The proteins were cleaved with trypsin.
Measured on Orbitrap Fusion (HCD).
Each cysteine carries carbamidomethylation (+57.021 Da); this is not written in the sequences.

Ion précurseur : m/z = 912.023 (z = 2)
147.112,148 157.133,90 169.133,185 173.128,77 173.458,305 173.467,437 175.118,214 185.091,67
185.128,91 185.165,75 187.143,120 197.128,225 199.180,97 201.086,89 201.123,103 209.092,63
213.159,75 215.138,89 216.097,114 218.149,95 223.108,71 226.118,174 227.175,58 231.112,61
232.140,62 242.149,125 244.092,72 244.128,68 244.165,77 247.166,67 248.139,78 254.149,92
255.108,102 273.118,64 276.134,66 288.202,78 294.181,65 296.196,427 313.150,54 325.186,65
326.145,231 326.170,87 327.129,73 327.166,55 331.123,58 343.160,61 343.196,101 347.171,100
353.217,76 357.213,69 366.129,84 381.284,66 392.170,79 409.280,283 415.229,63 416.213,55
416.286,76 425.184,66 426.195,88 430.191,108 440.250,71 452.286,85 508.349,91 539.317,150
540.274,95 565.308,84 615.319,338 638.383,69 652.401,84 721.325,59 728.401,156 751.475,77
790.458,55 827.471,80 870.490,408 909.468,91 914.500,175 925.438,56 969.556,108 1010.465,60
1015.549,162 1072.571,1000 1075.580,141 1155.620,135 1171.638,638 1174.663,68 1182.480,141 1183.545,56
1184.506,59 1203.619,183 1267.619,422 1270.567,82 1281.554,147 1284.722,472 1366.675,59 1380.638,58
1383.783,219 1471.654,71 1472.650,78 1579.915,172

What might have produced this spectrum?
DKPVVIVGTSVLPQGSAR - very strong

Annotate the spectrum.
y1+: 175.118
int(GSA): 216.097
b2-H2O+: 226.118
b2+: 244.128
int(QGS-H2O): 255.108
int(QGS): 273.118
int(PVV): 296.196
int(PVVI): 409.280
b4+: 440.250
int(PVVIV): 508.349
b5+: 539.317
y6+: 615.319
b6+: 652.401
y7+: 728.401
b7+: 751.475
y16++: 790.458
y8+: 827.471
y9+: 914.500
y10+: 1015.549
y11+: 1072.571
y12+: 1171.638
y13+: 1284.722
y14+: 1383.783
y16+: 1579.915

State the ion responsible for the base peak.
The ion at m/z 1072.571 is y11+, corresponding to the last 11 residues (GTSVLPQGSAR), charge 1+.

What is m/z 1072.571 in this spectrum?
The peak at m/z 1072.571 is the ion y11+, which here means the last 11 residues (GTSVLPQGSAR), charge 1+.